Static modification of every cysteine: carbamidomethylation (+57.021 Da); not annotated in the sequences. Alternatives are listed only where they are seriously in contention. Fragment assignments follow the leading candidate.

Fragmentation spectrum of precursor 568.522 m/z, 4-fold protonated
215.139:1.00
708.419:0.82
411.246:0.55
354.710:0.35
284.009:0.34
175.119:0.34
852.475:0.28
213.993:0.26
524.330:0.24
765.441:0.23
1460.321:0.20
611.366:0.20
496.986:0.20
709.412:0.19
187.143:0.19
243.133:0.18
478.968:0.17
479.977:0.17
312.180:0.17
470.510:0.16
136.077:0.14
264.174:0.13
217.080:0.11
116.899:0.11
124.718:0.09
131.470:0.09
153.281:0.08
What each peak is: 175.119 [y1 +R] | 312.180 [y2 +H] | 411.246 [y3 +V] | 524.330 [y4 +I] | 611.366 [y5 +S] | 708.419 [y6 +P] | 354.710 [y6++] | 765.441 [y7 +G] | 187.143 [internal-IT-CO] | 215.139 [internal-IT] | 136.077 [immonium Y]
Best hit: [-17.0265]-QMWITKQEYDEAGPSIVHR (probable, 90%)
Calculated mass: 2270.0790 Da; Matched intensity: 60%; Cleavages seen: 7 of 18; Source protein: Actin, alpha skeletal muscle (ACTA1, P68133); Location: 356-374; Order not shown by the fragments: Q1-A12

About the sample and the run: Source organism: Homo sapiens. Fragmentation technique: HCD.